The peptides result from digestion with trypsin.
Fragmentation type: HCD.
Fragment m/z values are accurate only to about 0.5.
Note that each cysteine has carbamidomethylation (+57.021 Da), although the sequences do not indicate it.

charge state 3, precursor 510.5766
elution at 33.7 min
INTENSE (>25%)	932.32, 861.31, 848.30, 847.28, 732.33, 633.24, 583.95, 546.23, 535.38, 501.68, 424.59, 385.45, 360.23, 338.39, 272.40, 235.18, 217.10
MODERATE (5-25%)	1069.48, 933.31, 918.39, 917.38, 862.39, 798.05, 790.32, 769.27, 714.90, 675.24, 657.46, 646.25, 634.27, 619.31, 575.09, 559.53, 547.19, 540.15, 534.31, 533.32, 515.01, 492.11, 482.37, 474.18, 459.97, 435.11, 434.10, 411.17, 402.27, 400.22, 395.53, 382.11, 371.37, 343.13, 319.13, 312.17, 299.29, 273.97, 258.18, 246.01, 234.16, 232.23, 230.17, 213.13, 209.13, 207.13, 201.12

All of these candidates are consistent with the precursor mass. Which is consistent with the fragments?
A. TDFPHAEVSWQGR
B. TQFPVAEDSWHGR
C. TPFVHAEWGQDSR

Selected: A, TDFPHAEVSWQGR. How many b and y ions does each candidate match? 16 for A, 4 for B and 1 for C.

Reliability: very strong
Peak identities:
217.10: b2
232.23: y2
343.13: y3-NH3
360.23: y3
535.38: y9(2+)
546.23: y4
583.95: y10(2+)
633.24: y5
634.27: y5 isotope
657.46: y11(2+)
714.90: y12(2+)
732.33: y6
861.31: y7
862.39: y7 isotope
932.32: y8
933.31: y8 isotope
1069.48: y9